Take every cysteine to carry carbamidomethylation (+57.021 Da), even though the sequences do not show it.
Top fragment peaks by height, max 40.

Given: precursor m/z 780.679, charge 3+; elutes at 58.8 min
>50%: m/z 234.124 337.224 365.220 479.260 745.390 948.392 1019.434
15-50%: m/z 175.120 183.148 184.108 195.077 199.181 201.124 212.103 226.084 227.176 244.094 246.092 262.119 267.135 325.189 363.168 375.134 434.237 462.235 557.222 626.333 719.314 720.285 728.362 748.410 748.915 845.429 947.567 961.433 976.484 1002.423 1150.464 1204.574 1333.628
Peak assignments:
ion	m/z
a2	184.108
b2-NH3	195.077
b2	212.103
y2	267.135
int. PIN	325.189
y3-H2O	363.168
int. PGPI	365.220
int. MNE	375.134
int. PGPIN	479.260
b5	557.222
int. PGPINF	626.333
b6	720.285
y7-NH3	728.362
y7	745.390
b8	948.392
b9	1019.434
b10	1150.464
Likeliest peptide: NPTDEYLDAMMNEAPGPINFT, high
Elemental formula: C101H150N24O36S2 | Cleavages seen: 8 of 20 | Source protein: Myosin regulatory light chain 12A (MYL12A, P19105) | Protein's organism: Homo sapiens | Observed mass: 2339.015 Da | Residues the ladder does not order: N1-P2, T3-E5, L7-D8, M11-A14, P15-N19, F20-T21

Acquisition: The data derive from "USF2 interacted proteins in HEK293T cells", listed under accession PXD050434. Source species: Homo sapiens. Experimental condition: strain: HEK293T; material: cells; genotype: overexpression of GFP-USF2; treatment: GFP-Trap pull-down (bait GFP-USF2); extract: GFP-Trap eluate. Proteins were proteolysed with trypsin. Recorded with HCD fragmentation (instrument: Orbitrap Exploris 240).